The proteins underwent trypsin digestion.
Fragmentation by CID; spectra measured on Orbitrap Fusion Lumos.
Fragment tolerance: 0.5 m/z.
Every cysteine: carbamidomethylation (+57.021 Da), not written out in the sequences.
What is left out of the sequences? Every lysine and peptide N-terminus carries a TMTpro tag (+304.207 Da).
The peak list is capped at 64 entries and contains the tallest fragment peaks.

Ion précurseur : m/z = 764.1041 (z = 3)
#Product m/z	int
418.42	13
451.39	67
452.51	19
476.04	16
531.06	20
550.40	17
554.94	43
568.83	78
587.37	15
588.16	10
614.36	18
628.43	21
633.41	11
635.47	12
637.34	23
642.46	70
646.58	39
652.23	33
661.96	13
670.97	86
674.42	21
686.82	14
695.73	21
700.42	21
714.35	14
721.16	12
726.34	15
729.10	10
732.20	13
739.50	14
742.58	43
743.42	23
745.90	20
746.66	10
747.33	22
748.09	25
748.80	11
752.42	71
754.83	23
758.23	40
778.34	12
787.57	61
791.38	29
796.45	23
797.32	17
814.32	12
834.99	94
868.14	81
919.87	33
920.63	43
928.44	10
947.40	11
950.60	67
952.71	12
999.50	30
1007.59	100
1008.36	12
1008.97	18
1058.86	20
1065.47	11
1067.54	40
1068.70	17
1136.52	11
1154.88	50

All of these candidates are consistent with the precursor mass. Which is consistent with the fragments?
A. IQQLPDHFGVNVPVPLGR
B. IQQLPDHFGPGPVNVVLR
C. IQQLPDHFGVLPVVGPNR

B, which is IQQLPDHFGPGPVNVVLR.

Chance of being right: 99%
Assigned peaks: 418.42 = b1; 476.04 = y9²⁺; 568.83 = b7²⁺; 642.46 = b8²⁺; 646.58 = y12²⁺; 670.97 = b9²⁺; 674.42 = b3; 748.09 = b11²⁺; 752.42 = y14²⁺; 758.23 = precursor-H2O³⁺; 787.57 = b4; 796.45 = y7 or b12²⁺; 950.60 = y9; 952.71 = b15²⁺; 999.50 = b6; 1007.59 = y10; 1058.86 = b17²⁺; 1136.52 = b7; 1154.88 = y11